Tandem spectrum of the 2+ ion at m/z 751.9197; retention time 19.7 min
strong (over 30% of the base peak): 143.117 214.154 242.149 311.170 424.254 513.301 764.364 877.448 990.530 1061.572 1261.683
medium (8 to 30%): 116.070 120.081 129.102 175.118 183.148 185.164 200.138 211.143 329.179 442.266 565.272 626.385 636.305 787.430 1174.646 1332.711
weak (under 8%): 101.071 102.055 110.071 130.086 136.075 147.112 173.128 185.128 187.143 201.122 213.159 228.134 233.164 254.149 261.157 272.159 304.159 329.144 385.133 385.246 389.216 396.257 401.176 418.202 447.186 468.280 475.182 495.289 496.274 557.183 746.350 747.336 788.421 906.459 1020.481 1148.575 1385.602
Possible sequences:
- [Carbamidomethyl]-LASLALIQAFNER (confidence 65%)
Observed mass: 1501.825 Da
Interpreted peaks:
y1: 175.118
y2: 304.159
y3: 418.202
y4: 565.272
y5: 636.305
y6: 764.364
y7: 877.448
y8: 990.530
y9: 1061.572
y10: 1174.646
y11: 1261.683
y12: 1332.711
b2: 242.149
b3: 329.179
b4: 442.266
b5: 513.301
b6: 626.385
y3-NH3: 401.176
y6-H2O: 746.350
y6-NH3: 747.336
b3-H2O: 311.170
b4-H2O: 424.254
b5-H2O: 495.289
a1: 143.117
a2: 214.154
internal-SL-CO: 173.128
internal-LA: 185.128
internal-SL: 201.122
internal-ASL-H2O: 254.149
internal-ASL: 272.159
immonium Q: 101.071
immonium E: 102.055
immonium F: 120.081

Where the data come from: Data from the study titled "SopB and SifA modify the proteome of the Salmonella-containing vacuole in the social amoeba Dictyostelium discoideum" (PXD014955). Species listed for the study: Dictyostelium discoideum and Salmonella enterica subsp. enterica serovar Typhimurium str. 14028S. Sample details: fraction: gel slice 5. Cleavage enzyme: trypsin. The mass spectrometer used was Q Exactive, with HCD as the fragmentation method.